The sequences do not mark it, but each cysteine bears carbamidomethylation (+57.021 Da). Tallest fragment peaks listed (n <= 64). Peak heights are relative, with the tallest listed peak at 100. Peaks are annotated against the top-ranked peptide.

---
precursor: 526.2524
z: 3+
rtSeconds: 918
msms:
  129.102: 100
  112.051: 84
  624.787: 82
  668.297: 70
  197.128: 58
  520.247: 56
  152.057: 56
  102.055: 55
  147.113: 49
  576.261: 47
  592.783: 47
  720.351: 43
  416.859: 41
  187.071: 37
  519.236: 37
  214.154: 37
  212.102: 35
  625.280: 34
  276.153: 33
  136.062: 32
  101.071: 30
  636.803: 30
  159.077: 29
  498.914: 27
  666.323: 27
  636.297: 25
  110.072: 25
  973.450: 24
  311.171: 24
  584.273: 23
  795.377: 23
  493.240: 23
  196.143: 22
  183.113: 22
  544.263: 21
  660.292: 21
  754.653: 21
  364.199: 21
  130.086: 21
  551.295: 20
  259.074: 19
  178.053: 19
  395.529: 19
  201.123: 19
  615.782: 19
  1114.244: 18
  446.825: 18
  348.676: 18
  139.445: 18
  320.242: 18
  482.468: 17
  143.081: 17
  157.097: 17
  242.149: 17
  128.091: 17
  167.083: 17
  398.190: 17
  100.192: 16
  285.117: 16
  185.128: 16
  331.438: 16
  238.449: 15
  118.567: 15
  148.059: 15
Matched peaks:
y1	147.113
y4	551.295
y4++	276.153
y5	666.323
y6	795.377
y6++	398.190
y9++	519.236
y10++	576.261
y11++	624.787
y11+++	416.859
y12++	668.297
b2	242.149
y1-H2O	129.102
y1-NH3	130.086
y10-CH4SO++	544.263
y11-CH4SO++	592.783
y11-H2O++	615.782
b3-H2O	311.171
b7-H2O	636.297
a1	101.071
a2	214.154
prec-H2O+++	520.247
imm(E)	102.055
Proposed sequence: QLSPNGGQEDTRM[Oxidation]K
Probability: 0.99
Chemical formula: C62H105N21O25S
Monoisotopic mass: 1575.7311 Da
Explained intensity: 47%
Cleavages seen: 8 of 13
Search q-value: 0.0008
Measured neutral mass: 1575.735 Da

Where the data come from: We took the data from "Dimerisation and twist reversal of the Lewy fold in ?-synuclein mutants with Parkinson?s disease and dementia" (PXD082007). The sample was obtained from Homo sapiens. Sample conditions: material: brain; extract: sarkosyl-insoluble fraction; method: label-free LC-MS/MS, Q Exactive Plus. The digestion used trypsin. Which fragmentation method? HCD.